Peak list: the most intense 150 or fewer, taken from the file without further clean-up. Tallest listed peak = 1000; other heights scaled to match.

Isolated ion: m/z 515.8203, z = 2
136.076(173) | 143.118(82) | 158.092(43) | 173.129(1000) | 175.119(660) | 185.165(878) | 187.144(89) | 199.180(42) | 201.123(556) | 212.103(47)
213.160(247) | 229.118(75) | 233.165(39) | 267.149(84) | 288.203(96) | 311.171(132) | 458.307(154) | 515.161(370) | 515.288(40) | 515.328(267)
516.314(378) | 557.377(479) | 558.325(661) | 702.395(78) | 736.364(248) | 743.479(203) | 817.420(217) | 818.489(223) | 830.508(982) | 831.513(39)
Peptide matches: {"SLSSVVAVLR": "99%"}
Mods: none
Chemical formula: C45H83N13O14
Precursor mass error: +7.6 ppm
Matched intensity: 62%
Backbone bonds with an ion: 6 of 9
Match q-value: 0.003
Stretches of unproven order: S1-L2, S4-V5, A7-V8
Ion assignments: 173.129 -> a2, 830.508 -> y8, 185.165 -> int. VL-CO, 175.119 -> y1, 201.123 -> b2, 557.377 -> y5, 213.160 -> int. VL, 743.479 -> y7, 458.307 -> y4, 288.203 -> y2, 158.092 -> y1-NH3, 831.513 -> y8 isotope

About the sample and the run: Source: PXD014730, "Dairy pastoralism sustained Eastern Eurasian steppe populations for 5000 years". Sample conditions: organism: Homo sapiens (ancient); material: dental calculus; extract: demineralized, SP3 protein extraction. Cleavage enzyme: trypsin. MS/MS acquired on Q Exactive.